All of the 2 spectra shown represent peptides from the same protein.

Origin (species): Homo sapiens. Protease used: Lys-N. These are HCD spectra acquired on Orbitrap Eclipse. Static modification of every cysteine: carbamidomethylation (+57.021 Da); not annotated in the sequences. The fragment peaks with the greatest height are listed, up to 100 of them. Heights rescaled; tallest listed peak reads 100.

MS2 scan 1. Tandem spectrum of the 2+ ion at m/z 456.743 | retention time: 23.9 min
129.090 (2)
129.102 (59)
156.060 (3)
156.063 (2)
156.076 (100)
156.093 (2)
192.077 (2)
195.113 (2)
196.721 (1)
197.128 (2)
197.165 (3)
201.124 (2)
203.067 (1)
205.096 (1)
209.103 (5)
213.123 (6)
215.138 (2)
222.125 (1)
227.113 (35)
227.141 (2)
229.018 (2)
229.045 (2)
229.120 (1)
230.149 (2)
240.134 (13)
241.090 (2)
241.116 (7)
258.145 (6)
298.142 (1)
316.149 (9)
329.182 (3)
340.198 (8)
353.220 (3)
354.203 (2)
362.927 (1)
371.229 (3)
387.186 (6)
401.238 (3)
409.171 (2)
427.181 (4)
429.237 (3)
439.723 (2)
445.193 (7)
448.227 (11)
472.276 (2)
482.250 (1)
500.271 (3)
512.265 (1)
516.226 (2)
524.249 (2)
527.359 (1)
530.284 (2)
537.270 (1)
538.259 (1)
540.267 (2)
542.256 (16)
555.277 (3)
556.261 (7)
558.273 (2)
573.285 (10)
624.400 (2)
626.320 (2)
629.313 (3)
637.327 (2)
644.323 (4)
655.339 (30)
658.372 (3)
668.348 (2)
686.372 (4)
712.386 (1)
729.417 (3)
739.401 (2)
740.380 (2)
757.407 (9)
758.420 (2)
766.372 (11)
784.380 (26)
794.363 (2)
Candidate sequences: {"KELSDIAH": "near certain"}
Marked peaks: y1 (156.076) | y2 (227.113) | y3 (340.198) | y5 (542.256) | y6 (655.339) | y7 (784.380) | b2 (258.145) | b3 (371.229) | b5 (573.285) | b6 (686.372) | b7 (757.407) | y2-H2O (209.103) | y5-H2O (524.249) | y6-H2O (637.327) | y7-H2O (766.372) | b2-H2O (240.134) | b2-NH3 (241.116) | b3-H2O (353.220) | b3-NH3 (354.203) | b5-H2O (555.277) | b5-NH3 (556.261) | b7-H2O (739.401) | b7-NH3 (740.380) | a2 (230.149) | a6 (658.372) | a7 (729.417) | p-NH3(2+) (448.227) | int. LS (201.124) | int. SD (203.067) | int. DI (229.120) | int. LSD-H2O (298.142) | int. LSD (316.149) | int. SDIA (387.186) | int. LSDI (429.237) | int. ELSD (445.193)

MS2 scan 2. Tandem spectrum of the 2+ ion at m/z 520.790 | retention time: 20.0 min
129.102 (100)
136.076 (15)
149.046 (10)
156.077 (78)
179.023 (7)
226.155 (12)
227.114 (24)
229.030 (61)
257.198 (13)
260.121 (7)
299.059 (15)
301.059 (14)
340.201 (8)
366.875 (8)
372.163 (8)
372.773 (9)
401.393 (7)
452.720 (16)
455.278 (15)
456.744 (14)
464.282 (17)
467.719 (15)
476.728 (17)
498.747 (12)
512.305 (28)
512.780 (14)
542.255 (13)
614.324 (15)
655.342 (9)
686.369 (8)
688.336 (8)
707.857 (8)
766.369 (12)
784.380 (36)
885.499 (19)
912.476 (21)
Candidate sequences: {"KKELSDIAH": "near certain"}
Marked peaks: y1 (156.077) | y2 (227.114) | y3 (340.201) | y5 (542.255) | y6 (655.342) | y7 (784.380) | y8 (912.476) | y8(2+) (456.744) | b2 (257.198) | b8 (885.499) | y7-H2O (766.369)

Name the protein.
Fructose-bisphosphate aldolase A (ALDOA, P04075).

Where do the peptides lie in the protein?
KKELSDIAH (13-21), KELSDIAH (14-21).

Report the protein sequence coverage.
Coverage by residue: 9 of 364 (2%).